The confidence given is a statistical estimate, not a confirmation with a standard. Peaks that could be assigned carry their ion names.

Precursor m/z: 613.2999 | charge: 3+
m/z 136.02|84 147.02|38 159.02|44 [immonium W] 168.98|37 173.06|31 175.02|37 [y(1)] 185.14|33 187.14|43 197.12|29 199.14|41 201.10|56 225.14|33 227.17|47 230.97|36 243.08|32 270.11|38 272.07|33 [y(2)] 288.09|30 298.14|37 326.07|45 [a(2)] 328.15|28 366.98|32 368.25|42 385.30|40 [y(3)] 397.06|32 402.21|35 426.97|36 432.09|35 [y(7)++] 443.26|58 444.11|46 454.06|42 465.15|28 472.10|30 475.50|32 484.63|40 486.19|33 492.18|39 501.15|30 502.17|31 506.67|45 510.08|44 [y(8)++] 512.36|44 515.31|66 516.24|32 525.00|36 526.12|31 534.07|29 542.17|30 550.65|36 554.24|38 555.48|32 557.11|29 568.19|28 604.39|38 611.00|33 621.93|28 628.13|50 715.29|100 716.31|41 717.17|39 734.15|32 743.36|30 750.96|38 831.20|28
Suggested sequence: WS[+79.9663]VET[+79.9663]GRKLHVIPR
Estimated probability: 99%
Formula: C76H126N24O25P2
Precursor mass error: -1.2 ppm
Protein's organism: Mus musculus
Observed mass: 1836.878 Da
Order not shown by the fragments: W1-G6, K8-V11

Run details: The sample was prepared from Mus musculus. Tandem mass spectra were obtained on Orbitrap Fusion Lumos. Fragment tolerance: 0.5 m/z.